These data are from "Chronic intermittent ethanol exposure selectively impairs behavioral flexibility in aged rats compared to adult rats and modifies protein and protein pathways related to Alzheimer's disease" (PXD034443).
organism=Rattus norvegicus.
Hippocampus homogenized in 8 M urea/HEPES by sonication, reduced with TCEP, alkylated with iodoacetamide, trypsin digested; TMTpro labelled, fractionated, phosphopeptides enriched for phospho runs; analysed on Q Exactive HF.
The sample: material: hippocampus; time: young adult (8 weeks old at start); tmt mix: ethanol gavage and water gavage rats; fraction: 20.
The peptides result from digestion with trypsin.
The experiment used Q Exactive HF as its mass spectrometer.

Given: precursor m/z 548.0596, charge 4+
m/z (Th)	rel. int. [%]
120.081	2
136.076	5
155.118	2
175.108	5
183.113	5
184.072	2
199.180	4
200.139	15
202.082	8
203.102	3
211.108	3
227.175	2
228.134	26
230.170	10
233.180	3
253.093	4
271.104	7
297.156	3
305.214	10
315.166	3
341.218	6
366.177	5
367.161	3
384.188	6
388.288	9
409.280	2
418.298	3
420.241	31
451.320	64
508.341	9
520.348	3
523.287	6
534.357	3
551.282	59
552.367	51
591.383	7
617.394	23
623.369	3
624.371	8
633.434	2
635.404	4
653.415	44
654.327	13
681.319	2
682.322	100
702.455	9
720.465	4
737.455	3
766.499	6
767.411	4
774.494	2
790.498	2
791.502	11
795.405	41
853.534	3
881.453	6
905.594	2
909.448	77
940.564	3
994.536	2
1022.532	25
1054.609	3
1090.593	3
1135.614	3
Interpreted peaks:
* 451.320 = y1 +K[+304.2071]
* 552.367 = y2 +T
* 653.415 = y3 +T
* 766.499 = y4 +I
* 853.534 = y5 +S
* 940.564 = y6 +S
* 1054.609 = y7 +N
* 420.241 = b1 +[+304.2071]-D
* 551.282 = b2 +M
* 682.322 = b3 +M
* 795.405 = b4 +L
* 909.448 = b5 +N
* 1022.532 = b6 +I
* 1135.614 = b7 +I
* 534.357 = y2-H2O
* 635.404 = y3-H2O
* 523.287 = a2
* 654.327 = a3
* 767.411 = a4
* 881.453 = a5
* 994.536 = a6
* 175.108 = internal-TT-CO
* 184.072 = internal-NS-H2O
* 199.180 = internal-II-CO
* 200.139 = internal-LN-CO
* 202.082 = internal-NS
* 203.102 = internal-TT
* 227.175 = internal-II
* 228.134 = internal-LN
* 297.156 = internal-INS-H2O
* 315.166 = internal-INS
* 341.218 = internal-LNI
* 305.214 = tag ion
Proposed sequence: [+304.2071]-DMMLNIINSSITTK[+304.2071]
How sure: 0.99
Precursor mass error: +0.0 ppm; Intensity explained: 80%; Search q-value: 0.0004; Species: Rattus norvegicus; Observed mass: 2188.209 Da